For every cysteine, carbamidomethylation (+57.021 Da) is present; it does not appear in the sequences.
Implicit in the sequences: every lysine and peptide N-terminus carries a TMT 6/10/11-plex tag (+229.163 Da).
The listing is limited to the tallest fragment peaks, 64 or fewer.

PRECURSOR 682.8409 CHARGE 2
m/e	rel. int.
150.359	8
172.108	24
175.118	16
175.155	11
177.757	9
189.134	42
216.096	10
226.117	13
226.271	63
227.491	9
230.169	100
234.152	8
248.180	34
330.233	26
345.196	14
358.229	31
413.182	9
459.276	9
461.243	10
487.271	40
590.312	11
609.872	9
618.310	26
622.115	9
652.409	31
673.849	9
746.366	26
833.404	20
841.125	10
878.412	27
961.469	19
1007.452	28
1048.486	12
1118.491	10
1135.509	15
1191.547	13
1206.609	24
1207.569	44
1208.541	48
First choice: QEMQSAGSQR[Methyl]
Assignment confidence: probable
Calculated mass: 1363.6717 Da; Error: -3.3 ppm; Share of listed intensity explained: 54%; Source protein: Heterogeneous nuclear ribonucleoprotein A3 (HNRNPA3, P51991); Protein's organism: Homo sapiens; Neutral mass: 1363.667 Da
Ion assignments: 189.13 is y1+; 461.24 is y4+; 878.41 is y8+; 1007.45 is y9+; 358.23 is b1+; 487.27 is b2+; 618.31 is b3+; 746.37 is b4+; 833.40 is b5+; 961.47 is b7+; 1048.49 is b8+; 172.11 is y1-NH3+; 330.23 is a1+; 459.28 is a2+; 590.31 is a3+; 673.85 is parent-H2O++; 216.10 is int. QS; 230.17 is tag ion

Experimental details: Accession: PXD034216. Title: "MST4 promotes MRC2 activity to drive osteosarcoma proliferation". Sample organism: Homo sapiens. Conditions of this sample: strain: SaOS-2; material: osteosarcoma cells; tmt mix: MST4 overexpression and empty vector control, three replicates each. Proteolysis was carried out with trypsin. How were the spectra acquired? On Orbitrap Fusion, using HCD.